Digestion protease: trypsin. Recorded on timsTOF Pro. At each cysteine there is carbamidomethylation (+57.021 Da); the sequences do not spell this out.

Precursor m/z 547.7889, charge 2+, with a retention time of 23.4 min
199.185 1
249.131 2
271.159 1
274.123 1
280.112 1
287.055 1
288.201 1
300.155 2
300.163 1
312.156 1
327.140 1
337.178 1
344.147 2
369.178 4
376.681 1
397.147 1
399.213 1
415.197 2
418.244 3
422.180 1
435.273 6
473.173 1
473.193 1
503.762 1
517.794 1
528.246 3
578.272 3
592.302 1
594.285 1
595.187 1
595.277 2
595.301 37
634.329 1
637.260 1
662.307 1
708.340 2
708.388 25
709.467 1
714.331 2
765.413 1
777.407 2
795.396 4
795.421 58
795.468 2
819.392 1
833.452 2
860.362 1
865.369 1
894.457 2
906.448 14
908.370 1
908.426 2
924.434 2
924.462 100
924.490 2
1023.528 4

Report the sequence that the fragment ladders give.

With m/z 547.7889 and charge 2+, the precursor has a neutral mass of 1093.563 Da.

Start at 19.018 (water plus a proton) and follow the y series from the C-terminus:
y2 288.201: +269.183 = a gap, perhaps L/I + R
y3 435.273: +147.072 = F
y4 595.301: +160.028 = C(+57.02)
y5 708.388: +113.087 = L/I
y6 795.421: +87.033 = S
y7 924.462: +129.041 = E
y8 1023.528: +99.066 = V
What remains between the final y ion and the whole peptide (MH+)? 71.04 = A

The steps fix AVESLCF<269.183>, where a mass stands for residues that they leave open. L is written for L/I.

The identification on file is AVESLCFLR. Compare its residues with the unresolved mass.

LR weighs 269.185, for the gap of 269.183.
Calculated mass 1093.559 Da; observed 1093.563 Da.

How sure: 0.99
Ion assignments: {"288.201": "y2", "435.273": "y3", "595.301": "y4", "708.388": "y5", "795.421": "y6", "924.462": "y7", "1023.528": "y8", "300.155": "b3", "418.244": "y3-NH3", "578.272": "y4-NH3", "777.407": "y6-H2O", "906.448": "y7-H2O", "503.762": "y8-NH3^2", "369.178": "b4-H2O", "274.123": "int LC"}